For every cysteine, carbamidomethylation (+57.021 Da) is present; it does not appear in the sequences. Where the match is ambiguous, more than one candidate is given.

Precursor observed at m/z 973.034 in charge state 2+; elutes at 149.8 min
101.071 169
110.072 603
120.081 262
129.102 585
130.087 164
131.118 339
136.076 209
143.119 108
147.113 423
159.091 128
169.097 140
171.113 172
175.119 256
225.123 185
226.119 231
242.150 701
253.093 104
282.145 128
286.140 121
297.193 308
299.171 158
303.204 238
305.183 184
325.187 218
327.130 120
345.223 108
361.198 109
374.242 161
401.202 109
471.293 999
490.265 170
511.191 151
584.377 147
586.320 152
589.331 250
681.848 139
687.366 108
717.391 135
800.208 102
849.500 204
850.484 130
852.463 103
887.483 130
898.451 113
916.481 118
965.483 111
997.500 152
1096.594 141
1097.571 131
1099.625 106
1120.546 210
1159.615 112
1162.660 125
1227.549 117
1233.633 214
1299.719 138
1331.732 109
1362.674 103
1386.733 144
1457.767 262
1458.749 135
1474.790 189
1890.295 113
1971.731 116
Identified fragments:
- y(1) +K, 147.113
- y(3) +GV, 303.204
- y(4) +A, 374.242
- y(5) +P, 471.293
- y(6) +L, 584.377
- y(8) +HQ, 849.500
- y(11) +DVV, 1162.660
- y(12) +H, 1299.719
- y(13) +S, 1386.733
- y(16) 2+ +LGF, 852.463
- y(17) 2+ +Q, 916.481
- b(2) +LQ, 242.150
- b(8), 898.451
- b(9) +V, 997.500
- b(10) +V, 1096.594
- b(11) +H, 1233.633
- b(13) +QL, 1474.790
- y(1)-H2O, 129.102
- y(1)-NH3, 130.087
- b(2)-NH3, 225.123
- b(13)-NH3, 1457.767
- int LG-CO, 143.119
- int PA, 169.097
- int LG, 171.113
- int PAG, 226.119
- int HD, 253.093
- int QLG, 299.171
- int PAGV, 325.187
- imm. Q, 101.071
- imm. H, 110.072
- imm. F, 120.081
Call: LQLGFSHDVVHQLPAGVK (99%)
Formula: C89H141N25O24 | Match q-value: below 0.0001 | Source protein: Large ribosomal subunit protein uL6 (rplF, Q7WRA8) | Organism: Bordetella bronchiseptica | Measured neutral mass: 1944.053 Da | Residues whose order the peaks leave open: L3-F5, G16-V17

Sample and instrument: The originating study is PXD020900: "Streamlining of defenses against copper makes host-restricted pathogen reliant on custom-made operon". This one is from Bordetella bronchiseptica. Sample conditions: material: cells; medium: Stainer-Scholte medium. Proteolysis: trypsin. MS/MS acquired on Q Exactive.